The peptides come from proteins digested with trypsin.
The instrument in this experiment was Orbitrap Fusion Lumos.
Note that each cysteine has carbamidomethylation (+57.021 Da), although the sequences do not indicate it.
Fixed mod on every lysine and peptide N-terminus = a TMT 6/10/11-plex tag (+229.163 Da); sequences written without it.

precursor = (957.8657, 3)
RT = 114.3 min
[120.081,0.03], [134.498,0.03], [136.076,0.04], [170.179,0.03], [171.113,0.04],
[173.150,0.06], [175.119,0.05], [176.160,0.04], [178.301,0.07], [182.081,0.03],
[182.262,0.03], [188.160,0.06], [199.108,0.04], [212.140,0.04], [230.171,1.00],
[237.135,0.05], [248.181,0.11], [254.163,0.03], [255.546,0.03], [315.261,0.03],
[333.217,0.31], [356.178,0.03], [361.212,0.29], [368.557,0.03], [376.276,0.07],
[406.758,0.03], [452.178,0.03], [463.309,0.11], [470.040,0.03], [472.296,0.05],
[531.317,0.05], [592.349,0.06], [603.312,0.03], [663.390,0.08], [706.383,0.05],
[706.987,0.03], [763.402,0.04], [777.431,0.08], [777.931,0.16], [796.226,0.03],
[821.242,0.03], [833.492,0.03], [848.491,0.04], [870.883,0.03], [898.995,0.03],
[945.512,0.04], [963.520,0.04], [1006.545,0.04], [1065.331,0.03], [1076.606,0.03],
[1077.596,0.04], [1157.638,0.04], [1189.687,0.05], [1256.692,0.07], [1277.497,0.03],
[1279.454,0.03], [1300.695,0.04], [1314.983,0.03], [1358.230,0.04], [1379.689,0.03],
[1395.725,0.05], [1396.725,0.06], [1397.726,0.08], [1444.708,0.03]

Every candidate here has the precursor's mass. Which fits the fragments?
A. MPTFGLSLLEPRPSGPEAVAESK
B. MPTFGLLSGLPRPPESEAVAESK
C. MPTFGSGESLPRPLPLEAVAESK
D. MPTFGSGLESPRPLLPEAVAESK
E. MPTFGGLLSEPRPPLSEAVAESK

(A)
Matched fragment ions of the b and y series: 13 for A, 9 for B, 9 for C, 8 for D and 8 for E.

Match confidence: 99%
Peak labels:
y1 376.276
y2 463.309
y3 592.349
y4 663.390
y6 833.492
y11 1300.695
y13^2+ 777.431
b1 361.212
b4 706.383
b5 763.402
b7 963.520
b8 1076.606
b9 1189.687
b7-18 945.512
b12-17^2+ 777.931
a1 333.217
a3 531.317
internal PTFGLS 603.312
immonium F 120.081
whole tag 230.171